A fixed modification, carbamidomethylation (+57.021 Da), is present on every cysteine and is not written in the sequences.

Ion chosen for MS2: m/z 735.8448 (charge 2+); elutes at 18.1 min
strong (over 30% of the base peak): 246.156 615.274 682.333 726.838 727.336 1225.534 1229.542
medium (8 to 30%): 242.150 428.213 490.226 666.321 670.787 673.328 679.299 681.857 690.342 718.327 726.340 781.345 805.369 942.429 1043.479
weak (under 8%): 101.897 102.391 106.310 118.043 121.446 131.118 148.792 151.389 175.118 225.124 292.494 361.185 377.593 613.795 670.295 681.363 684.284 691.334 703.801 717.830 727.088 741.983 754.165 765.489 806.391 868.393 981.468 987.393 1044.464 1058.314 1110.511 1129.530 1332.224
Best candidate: IQGETHDSIEDAR (secure)
Mods: none | Calculated mass: 1469.6746 Da
Ions assigned:
175.12	y1
225.12	b2-17
242.15	b2
246.16	y2
361.19	y3
428.21	b4
490.23	y4
615.27	y11(2+)
666.32	b6
670.30	y12-18(2+)
670.79	y12-17(2+)
679.30	y12(2+)
690.34	y6
726.84	precursor-18(2+)
727.34	precursor-17(2+)
781.35	b7
805.37	y7
942.43	y8
981.47	b9
1043.48	y9
1110.51	b10
1225.53	b11
1229.54	y11

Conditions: Experimental condition: run type: standard. Note that fragmentation was by HCD. Source: synthetic peptides.